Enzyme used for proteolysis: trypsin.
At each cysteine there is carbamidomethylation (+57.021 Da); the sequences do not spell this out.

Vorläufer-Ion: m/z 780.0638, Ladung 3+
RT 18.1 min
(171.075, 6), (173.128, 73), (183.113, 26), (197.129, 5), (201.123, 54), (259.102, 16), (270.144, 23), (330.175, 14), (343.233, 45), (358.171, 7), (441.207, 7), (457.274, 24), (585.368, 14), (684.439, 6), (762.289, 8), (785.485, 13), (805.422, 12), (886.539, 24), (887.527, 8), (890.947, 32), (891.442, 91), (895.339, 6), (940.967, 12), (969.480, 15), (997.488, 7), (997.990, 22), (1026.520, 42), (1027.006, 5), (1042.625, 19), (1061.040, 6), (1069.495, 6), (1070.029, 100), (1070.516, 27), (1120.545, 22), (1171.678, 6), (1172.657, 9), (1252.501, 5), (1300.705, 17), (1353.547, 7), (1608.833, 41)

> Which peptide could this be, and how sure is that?
VTSGGGVGDGGGHEEGVTTVKNPVK (90%)

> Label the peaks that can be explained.
343.233 [y3], 457.274 [y4], 585.368 [y5], 684.439 [y6], 785.485 [y7], 886.539 [y8], 1042.625 [y10], 1171.678 [y11], 1300.705 [y12], 1608.833 [y16], 890.947 [y18 2+], 997.488 [y21 2+], 201.123 [b2], 1353.547 [b16], 183.113 [b2-H2O], 270.144 [b3-H2O], 441.207 [b6-H2O], 173.128 [a2], 197.129 [internal PV], 259.102 [internal SGGG]

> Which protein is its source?
Uncharacterized protein (SMACR_00612, A0A8S8ZL82), residues 152 to 176.

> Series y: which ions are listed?
y3, y4, y5, y6, y7, y8, y10, y11, y12, y16, y18 and y21.